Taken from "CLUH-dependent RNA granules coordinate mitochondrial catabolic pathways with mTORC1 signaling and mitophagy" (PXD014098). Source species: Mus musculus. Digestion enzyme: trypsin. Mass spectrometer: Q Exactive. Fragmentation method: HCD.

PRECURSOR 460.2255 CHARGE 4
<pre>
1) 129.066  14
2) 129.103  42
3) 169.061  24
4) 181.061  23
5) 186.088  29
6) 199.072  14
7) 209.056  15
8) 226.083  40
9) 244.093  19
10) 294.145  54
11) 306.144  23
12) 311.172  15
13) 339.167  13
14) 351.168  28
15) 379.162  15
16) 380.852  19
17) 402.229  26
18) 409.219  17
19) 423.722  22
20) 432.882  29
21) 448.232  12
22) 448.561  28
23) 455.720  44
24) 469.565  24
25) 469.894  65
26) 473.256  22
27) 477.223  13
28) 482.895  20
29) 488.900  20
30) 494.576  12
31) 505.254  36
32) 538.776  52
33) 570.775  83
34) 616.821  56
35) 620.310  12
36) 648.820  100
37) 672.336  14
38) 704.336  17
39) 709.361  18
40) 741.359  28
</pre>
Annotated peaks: y2 +M(+15.99)K at 294.15 | y3 +G at 351.17 | y7++ at 455.72 | y8++ +V at 505.25 | y9++ +M at 570.78 | y9+++ at 380.85 | y10++ +V at 620.31 | y11++ +G at 648.82 | y11+++ at 432.88 | y13++ +GQ at 741.36 | y13+++ at 494.58 | b2 +EN at 244.09 | y1-H2O at 129.10 | y7-CH4SO++ at 423.72 | y8-CH4SO++ at 473.26 | y9-CH4SO++ at 538.78 | y11-CH4SO++ at 616.82 | y12-NH3++ at 704.34 | y13-CH4SO++ at 709.36 | b2-H2O at 226.08 | b3-H2O at 339.17 | GQ internal at 186.09
Suggested sequence: ENLGQGVMVHRHEGM(+15.99)K
Match probability: 99%
Calculated mass: 1836.8723 Da | Mass error: +0.3 ppm | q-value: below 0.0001 | Protein: Epoxide hydrolase 1 (Ephx1, Q9D379) | Residues: 376-391 | Neutral mass: 1836.873 Da | Order taken from the database: E1-N2, G4-Q5, H10-E13, M15-K16